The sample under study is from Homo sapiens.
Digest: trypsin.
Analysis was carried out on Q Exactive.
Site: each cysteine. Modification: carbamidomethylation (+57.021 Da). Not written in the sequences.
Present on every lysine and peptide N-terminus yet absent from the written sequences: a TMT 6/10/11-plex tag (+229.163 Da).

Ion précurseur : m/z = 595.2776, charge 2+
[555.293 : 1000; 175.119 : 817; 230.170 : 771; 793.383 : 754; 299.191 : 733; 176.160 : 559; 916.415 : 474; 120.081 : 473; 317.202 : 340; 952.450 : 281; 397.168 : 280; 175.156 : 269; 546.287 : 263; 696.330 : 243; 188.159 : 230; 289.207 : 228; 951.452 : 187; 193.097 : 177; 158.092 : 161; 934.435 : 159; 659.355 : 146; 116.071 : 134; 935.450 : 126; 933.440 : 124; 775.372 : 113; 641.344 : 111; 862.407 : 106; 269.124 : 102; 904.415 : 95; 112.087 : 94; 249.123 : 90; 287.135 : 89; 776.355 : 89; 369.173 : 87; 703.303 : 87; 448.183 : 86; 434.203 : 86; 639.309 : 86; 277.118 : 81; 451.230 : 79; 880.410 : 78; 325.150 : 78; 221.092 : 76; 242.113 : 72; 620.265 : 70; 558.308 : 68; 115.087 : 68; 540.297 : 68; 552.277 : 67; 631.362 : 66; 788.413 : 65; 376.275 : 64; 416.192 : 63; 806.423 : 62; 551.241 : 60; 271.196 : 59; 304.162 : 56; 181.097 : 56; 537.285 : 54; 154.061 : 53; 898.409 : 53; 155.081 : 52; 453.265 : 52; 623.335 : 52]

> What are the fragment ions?
m/z 175.119: y1 +R
m/z 304.162: y2 +E
m/z 451.230: y3 +F
m/z 552.277: y4 +T
m/z 639.309: y5 +S
m/z 696.330: y6 +G
m/z 793.383: y7 +P
m/z 397.168: b1 +S(+79.97)
m/z 551.241: b3 +PG
m/z 158.092: y1-NH3
m/z 287.135: y2-NH3
m/z 434.203: y3-NH3
m/z 775.372: y7-H2O
m/z 776.355: y7-NH3
m/z 453.265: b3-H3PO4
m/z 540.297: b4-H3PO4
m/z 620.265: b4-H2O
m/z 641.344: b5-H3PO4
m/z 788.413: b6-H3PO4
m/z 369.173: a1
m/z 546.287: prec-H3PO4(2+)
m/z 242.113: int. PGS
m/z 112.087: imm(R-NH3)
m/z 120.081: imm(F)
m/z 230.170: cleaved tag

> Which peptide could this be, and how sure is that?
S(+79.97)PGSTFER (0.99)

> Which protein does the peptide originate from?
Collagen alpha-1(XVII) chain (COL17A1, Q9UMD9), residues 93 to 100.

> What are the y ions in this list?
y1, y2, y3, y4, y5, y6 and y7.

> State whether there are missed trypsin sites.
Zero missed sites.

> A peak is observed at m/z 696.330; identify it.
The annotation at m/z 696.330 is y6, which stands for the last 6 residues (GSTFER), charge 1+.